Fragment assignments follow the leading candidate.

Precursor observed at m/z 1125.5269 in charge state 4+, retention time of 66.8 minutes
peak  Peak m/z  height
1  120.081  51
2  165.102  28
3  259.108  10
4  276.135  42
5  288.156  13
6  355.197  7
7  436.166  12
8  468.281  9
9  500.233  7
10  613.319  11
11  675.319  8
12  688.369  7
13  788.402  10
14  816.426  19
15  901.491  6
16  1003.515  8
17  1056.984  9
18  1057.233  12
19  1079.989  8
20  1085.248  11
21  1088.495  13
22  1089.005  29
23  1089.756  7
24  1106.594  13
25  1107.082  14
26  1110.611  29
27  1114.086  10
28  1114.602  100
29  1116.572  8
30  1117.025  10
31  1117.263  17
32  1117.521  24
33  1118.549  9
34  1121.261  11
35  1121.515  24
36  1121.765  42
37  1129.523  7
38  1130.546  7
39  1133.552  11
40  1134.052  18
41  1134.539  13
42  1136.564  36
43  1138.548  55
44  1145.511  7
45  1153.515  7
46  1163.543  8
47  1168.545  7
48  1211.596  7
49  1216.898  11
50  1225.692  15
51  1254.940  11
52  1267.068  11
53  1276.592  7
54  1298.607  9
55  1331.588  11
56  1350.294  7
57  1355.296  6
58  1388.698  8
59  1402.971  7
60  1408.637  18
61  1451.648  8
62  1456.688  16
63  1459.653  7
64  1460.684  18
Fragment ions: 675.32 -> y5; 788.40 -> y6; 901.49 -> y7; 1088.50 -> y17++; 1216.90 -> y29+++; 1355.30 -> y33+++; 276.14 -> b2; 436.17 -> b3; 1408.64 -> b23++; 1451.65 -> b35+++; 1079.99 -> y17-NH3++; 259.11 -> b2-NH3; 1267.07 -> b21-NH3++; 1121.26 -> precursor-NH3++++; 120.08 -> imm. F; 1089.01 -> y17++ M+1; 1121.52 -> precursor-NH3++++ M+1; 1121.77 -> precursor-NH3++++ M+2
Shortlist:
- FQC[Carbamidomethyl]GNMIFDNKEIKLENLEPEHEYKC[Carbamidomethyl]DSEILYNNHK (prob. 90%)
Monoisotopic mass: 4498.0668 Da
Bond coverage: 9 of 35
From protein: Receptor-type tyrosine-protein phosphatase C (PTPRC, P08575)
Protein positions: 342-377
Precursor neutral mass: 4498.078 Da

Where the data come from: The sample comes from Homo sapiens. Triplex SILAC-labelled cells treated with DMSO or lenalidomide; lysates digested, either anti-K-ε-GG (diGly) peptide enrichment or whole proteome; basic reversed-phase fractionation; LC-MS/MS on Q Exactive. Sample conditions: extract: whole proteome; method: triplex SILAC (light/medium/heavy), basic reversed-phase fractionation, Q Exactive; silac mix: light DMSO, medium lenalidomide 1 uM, heavy lenalidomide 10 uM; fraction: 08. Enzymatic digestion was performed using trypsin. Acquired with HCD fragmentation.